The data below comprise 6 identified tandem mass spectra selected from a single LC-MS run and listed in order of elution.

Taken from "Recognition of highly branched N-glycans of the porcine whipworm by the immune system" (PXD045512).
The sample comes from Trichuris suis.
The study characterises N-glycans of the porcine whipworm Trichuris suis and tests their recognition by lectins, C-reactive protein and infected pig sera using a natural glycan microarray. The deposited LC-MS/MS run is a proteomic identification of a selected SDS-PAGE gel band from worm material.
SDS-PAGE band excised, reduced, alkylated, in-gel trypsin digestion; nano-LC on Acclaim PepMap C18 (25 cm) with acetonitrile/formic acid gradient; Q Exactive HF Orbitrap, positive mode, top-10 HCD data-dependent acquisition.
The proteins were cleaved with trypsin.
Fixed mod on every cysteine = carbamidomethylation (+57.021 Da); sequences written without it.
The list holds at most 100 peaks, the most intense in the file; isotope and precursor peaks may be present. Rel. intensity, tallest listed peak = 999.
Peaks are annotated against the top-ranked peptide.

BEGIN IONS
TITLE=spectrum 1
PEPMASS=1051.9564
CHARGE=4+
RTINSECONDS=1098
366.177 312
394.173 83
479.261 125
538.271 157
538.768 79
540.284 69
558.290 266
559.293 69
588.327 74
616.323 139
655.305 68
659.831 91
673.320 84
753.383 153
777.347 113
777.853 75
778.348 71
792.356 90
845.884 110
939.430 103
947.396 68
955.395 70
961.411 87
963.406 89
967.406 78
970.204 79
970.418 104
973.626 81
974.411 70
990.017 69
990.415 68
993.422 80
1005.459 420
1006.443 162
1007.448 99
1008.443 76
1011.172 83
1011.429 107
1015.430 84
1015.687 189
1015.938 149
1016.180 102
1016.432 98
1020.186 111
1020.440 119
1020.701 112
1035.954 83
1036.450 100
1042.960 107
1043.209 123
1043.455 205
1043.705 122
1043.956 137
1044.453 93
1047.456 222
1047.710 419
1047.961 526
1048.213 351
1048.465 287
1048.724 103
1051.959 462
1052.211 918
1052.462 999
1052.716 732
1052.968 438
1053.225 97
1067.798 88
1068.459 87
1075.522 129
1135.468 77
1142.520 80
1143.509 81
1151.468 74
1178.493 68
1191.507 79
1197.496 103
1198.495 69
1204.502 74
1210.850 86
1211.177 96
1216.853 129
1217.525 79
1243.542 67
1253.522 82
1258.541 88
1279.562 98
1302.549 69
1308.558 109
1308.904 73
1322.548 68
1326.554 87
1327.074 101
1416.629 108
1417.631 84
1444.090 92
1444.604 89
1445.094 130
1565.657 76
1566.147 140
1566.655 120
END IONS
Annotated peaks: 558.290 y4 | 673.320 y5 | 1075.522 y8 | 538.271 y8^2 | 659.831 y10^2 | 1326.554 y23^2 | 1151.468 y29^3 | 366.177 b3 | 479.261 b4 | 616.323 b5 | 753.383 b6 | 1005.459 b8 | 1142.520 b9 | 1279.562 b10 | 1416.629 b11 | 777.347 b12^2 | 845.884 b13^2 | 967.406 b16^2 | 1035.954 b17^2 | 1191.507 b20^2 | 1444.090 b25^2 | 1565.657 b27^2 | 1135.468 b29^3 | 655.305 y5-H2O | 947.396 y16-NH3^2 | 588.327 a5 | 1047.456 p-H2O^4 | 1047.710 p-NH3^4 | 1051.959 p^4 | 538.768 y8^2 isotope | 559.293 y4 isotope | 777.853 b12^2 isotope | 1036.450 b17^2 isotope | 1047.961 p-NH3^4 isotope | 1048.213 p-NH3^4 2nd isotope | 1048.465 p-NH3^4 3rd isotope | 1052.211 p^4 isotope | 1052.462 p^4 2nd isotope | 1052.716 p^4 3rd isotope | 1417.631 b11 isotope | 1566.147 b27^2 isotope | 1566.655 b27^2 2nd isotope
Hits:
1. VHELHHHDHHHHHGEGHHSSSSSEDKDHHKDHHHK, 0.90
Theoretical neutral mass: 4203.8291 Da | Matched intensity: 60% | Order taken from the database: V1-E3, H7-D8, G14-G16, H18-S20, S21-D25, K26-D27, H32-K35

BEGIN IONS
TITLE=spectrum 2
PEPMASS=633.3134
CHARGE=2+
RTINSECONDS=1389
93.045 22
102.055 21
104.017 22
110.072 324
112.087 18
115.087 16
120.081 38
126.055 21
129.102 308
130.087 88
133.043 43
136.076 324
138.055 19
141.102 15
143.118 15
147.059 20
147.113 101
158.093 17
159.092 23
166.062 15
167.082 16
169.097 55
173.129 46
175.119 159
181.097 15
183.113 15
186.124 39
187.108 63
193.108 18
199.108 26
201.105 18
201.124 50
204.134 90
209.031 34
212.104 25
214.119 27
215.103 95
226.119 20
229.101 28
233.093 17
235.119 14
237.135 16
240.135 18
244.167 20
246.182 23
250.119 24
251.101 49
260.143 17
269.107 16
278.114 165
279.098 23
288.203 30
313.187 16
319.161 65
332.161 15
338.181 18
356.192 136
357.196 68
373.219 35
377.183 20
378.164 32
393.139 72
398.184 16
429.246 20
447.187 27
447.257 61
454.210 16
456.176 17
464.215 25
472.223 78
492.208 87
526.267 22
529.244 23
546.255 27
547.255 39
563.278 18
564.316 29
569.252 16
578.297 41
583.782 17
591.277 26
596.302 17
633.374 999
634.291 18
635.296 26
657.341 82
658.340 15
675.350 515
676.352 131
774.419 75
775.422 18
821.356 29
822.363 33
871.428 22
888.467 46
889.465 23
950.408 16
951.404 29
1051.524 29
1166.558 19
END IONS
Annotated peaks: 147.113 y1 | 204.134 y2 | 319.161 y3 | 447.257 y4 | 578.297 y5 | 675.350 y6 | 338.181 y6^2 | 774.419 y7 | 888.467 y8 | 1051.524 y9 | 526.267 y9^2 | 1166.558 y10 | 583.782 y10^2 | 215.103 b2 | 378.164 b3 | 492.208 b4 | 591.277 b5 | 129.102 y1-H2O | 130.087 y1-NH3 | 186.124 y2-H2O | 429.246 y4-H2O | 657.341 y6-H2O | 871.428 y8-NH3 | 187.108 a2 | 464.215 a4 | 201.105 int. PM-CO | 214.119 int. NV | 229.101 int. PM | 250.119 int. YN-CO | 251.101 int. DY-CO | 260.143 int. MK | 278.114 int. YN | 279.098 int. DY | 357.196 int. PMK | 377.183 int. YNV | 393.139 int. DYN | 472.223 int. PMKD | 529.244 int. PMKDG | 136.076 imm. Y | 658.340 y6-H2O isotope | 676.352 y6 isotope | 775.422 y7 isotope | 889.465 y8 isotope
Hits:
1. VDYNVPMKDGK, 0.99
Theoretical neutral mass: 1264.6122 Da | Matched intensity: 52% | Protein: Phosphoglycerate kinase (M513_03055, A0A085MFD5) | Order taken from the database: none

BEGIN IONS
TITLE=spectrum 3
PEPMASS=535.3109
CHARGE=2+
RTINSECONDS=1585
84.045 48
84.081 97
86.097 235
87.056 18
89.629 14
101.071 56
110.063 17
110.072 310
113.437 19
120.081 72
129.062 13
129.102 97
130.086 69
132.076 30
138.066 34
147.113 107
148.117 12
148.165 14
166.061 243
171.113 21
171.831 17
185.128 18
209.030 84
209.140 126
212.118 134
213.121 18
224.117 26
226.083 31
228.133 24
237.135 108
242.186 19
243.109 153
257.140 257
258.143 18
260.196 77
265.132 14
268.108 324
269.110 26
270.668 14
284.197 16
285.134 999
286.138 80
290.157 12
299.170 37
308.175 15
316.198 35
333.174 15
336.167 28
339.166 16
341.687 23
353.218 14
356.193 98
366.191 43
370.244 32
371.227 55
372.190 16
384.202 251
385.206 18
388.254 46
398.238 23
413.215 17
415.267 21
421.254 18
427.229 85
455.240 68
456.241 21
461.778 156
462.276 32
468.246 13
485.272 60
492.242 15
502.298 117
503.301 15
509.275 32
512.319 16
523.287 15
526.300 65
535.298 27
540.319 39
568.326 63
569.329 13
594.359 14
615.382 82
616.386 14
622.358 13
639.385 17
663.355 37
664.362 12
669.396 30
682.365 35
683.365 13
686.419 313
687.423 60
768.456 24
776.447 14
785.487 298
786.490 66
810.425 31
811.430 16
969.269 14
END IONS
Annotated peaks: 147.113 y1 | 260.196 y2 | 388.254 y3 | 502.298 y4 | 615.382 y5 | 686.419 y6 | 785.487 y7 | 461.778 y8^2 | 285.134 b2 | 384.202 b3 | 455.240 b4 | 568.326 b5 | 682.365 b6 | 341.687 b6^2 | 810.425 b7 | 129.102 y1-H2O | 130.086 y1-NH3 | 242.186 y2-H2O | 370.244 y3-H2O | 371.227 y3-NH3 | 485.272 y4-NH3 | 669.396 y6-NH3 | 768.456 y7-NH3 | 366.191 b3-H2O | 333.174 b6-NH3^2 | 257.140 a2 | 526.300 p-H2O^2 | 171.113 int. VA | 185.128 int. AI | 209.140 int. HV-CO | 228.133 int. IN | 237.135 int. HV | 243.109 int. NQ | 284.197 int. VAI | 299.170 int. AIN | 356.193 int. INQ | 398.238 int. VAIN | 421.254 int. HVAI | 427.229 int. AINQ | 84.045 imm. Q-NH3 | 84.081 imm. K-NH3 | 86.097 imm. L/I | 87.056 imm. N | 101.071 imm. Q | 110.072 imm. H | 120.081 imm. F | 148.117 y1 isotope | 258.143 a2 isotope | 286.138 b2 isotope | 385.206 b3 isotope | 456.241 b4 isotope | 462.276 y8^2 isotope | 503.301 y4 isotope | 569.329 b5 isotope | 616.386 y5 isotope | 683.365 b6 isotope | 687.423 y6 isotope | 786.490 y7 isotope | 811.430 b7 isotope
Hits:
1. FHVAINQLK, 0.99
Theoretical neutral mass: 1068.6080 Da | Matched intensity: 78% | Protein: Tyrosinase copper-binding domain-containing protein (M513_03173, A0A085N949) | Order taken from the database: none

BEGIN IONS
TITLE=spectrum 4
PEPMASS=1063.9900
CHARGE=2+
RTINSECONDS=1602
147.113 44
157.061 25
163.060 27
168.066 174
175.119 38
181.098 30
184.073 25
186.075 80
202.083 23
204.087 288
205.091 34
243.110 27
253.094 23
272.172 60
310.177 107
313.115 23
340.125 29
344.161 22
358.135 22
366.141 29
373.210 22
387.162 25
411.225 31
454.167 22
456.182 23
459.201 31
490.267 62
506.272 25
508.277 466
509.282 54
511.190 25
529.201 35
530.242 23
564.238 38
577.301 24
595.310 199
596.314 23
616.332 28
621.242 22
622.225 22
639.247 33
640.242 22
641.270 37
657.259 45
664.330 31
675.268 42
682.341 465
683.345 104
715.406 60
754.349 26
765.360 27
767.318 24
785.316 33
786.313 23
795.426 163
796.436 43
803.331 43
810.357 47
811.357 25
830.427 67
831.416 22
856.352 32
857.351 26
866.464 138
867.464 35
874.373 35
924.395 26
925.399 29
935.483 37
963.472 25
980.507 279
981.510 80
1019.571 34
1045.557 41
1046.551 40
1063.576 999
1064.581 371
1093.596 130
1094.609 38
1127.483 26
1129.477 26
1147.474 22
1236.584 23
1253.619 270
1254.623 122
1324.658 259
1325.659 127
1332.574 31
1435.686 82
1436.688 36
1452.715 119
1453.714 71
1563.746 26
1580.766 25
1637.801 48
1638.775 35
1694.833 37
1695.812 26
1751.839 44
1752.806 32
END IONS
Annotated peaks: 147.113 y1 | 310.177 y2 | 411.225 y3 | 508.277 y4 | 595.310 y5 | 682.341 y6 | 795.426 y7 | 866.464 y8 | 980.507 y9 | 1093.596 y10 | 1253.619 y11 | 1324.658 y12 | 1452.715 y13 | 1580.766 y14 | 1637.801 y15 | 1694.833 y16 | 1751.839 y17 | 202.083 b3 | 675.268 b9 | 803.331 b10 | 874.373 b11 | 1147.474 b13 | 1332.574 b15 | 490.267 y4-H2O | 577.301 y5-H2O | 664.330 y6-H2O | 1236.584 y11-NH3 | 1435.686 y13-NH3 | 1563.746 y14-NH3 | 184.073 b3-H2O | 358.135 b5-H2O | 529.201 b8-H2O | 657.259 b9-H2O | 785.316 b10-H2O | 856.352 b11-H2O | 1129.477 b13-H2O | 243.110 int. GGQ | 459.201 int. ACIN | 509.282 y4 isotope | 596.314 y5 isotope | 683.345 y6 isotope | 786.313 b10-H2O isotope | 796.436 y7 isotope | 857.351 b11-H2O isotope | 867.464 y8 isotope | 981.510 y9 isotope | 1254.623 y11 isotope | 1325.659 y12 isotope | 1436.688 y13-NH3 isotope | 1453.714 y13 isotope
Hits:
1. GGSSSGGGQQACINAISSPTYK, 0.99
Theoretical neutral mass: 2125.9698 Da | Matched intensity: 56% | Protein: Uncharacterized protein (M513_06715, A0A085NKC8) | Order taken from the database: G1-S3

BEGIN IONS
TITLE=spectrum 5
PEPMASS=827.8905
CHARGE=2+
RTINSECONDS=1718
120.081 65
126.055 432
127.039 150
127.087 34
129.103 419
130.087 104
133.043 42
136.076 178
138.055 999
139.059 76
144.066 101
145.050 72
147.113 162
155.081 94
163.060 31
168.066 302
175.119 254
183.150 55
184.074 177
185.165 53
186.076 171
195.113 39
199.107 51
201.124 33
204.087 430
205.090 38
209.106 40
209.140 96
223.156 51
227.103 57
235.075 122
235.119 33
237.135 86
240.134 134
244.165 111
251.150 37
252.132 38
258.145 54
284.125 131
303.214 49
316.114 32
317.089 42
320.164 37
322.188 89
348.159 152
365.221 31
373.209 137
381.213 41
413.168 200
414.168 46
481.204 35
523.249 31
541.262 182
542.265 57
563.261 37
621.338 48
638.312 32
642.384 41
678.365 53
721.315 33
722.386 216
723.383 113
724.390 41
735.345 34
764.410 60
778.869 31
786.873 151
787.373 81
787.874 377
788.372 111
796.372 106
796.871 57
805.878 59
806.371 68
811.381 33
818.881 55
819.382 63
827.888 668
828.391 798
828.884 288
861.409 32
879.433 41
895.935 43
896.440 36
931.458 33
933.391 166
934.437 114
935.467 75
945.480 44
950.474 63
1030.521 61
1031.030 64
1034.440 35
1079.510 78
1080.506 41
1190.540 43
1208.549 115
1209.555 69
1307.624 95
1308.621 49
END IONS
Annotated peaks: 175.119 y1 | 303.214 y2 | 764.410 y6 | 879.433 y7 | 950.474 y8 | 1079.510 y9 | 1208.549 y10 | 1307.624 y11 | 235.075 b2 | 348.159 b3 | 1190.540 y10-H2O | 320.164 a3 | 818.881 p-H2O^2 | 819.382 p-NH3^2 | 827.888 p^2 | 120.081 imm. F | 828.391 p^2 isotope | 1080.506 y9 isotope | 1209.555 y10 isotope | 1308.621 y11 isotope
Hits:
1. M[Oxidation]SLVEEADQFGEKR, 0.90
Theoretical neutral mass: 1653.7668 Da | Matched intensity: 25% | Order taken from the database: M1-S2, Q9-E12

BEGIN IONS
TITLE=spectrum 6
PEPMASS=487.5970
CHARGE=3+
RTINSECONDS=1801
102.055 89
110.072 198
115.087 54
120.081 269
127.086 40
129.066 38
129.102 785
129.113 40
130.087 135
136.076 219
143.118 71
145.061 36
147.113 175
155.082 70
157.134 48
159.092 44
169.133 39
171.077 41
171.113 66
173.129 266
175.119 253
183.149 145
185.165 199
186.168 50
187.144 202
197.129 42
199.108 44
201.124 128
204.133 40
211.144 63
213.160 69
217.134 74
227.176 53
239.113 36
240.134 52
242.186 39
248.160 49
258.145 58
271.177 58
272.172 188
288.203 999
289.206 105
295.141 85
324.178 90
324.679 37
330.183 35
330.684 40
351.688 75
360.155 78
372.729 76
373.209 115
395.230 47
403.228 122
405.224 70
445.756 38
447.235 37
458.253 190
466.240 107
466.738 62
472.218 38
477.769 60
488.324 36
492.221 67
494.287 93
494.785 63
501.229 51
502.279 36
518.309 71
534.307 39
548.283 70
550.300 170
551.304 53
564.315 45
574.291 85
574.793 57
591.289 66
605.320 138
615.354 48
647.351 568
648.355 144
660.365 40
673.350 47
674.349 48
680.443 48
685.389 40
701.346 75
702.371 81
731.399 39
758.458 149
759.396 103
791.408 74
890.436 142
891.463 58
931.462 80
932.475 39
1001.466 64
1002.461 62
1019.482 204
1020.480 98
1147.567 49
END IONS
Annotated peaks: 175.119 y1 | 288.203 y2 | 403.228 y3 | 550.300 y4 | 647.351 y5 | 324.178 y5^2 | 890.436 y7 | 1019.482 y8 | 1147.567 y9 | 574.291 y9^2 | 674.349 y11^2 | 201.124 b2 | 685.389 b6 | 271.177 y2-NH3 | 1001.466 y8-H2O | 173.129 a2 | 360.155 int. PFD | 501.229 int. KENE | 102.055 imm. E | 120.081 imm. F | 129.113 imm. R | 289.206 y2 isotope | 324.679 y5^2 isotope | 551.304 y4 isotope | 574.793 y9^2 isotope | 648.355 y5 isotope | 1002.461 y8-H2O isotope | 1020.480 y8 isotope
Hits:
1. ISLKENEPFDLR, 0.99
Theoretical neutral mass: 1459.7671 Da | Matched intensity: 42% | Protein: Galectin (M513_04814, A0A085MAM6) | Order taken from the database: none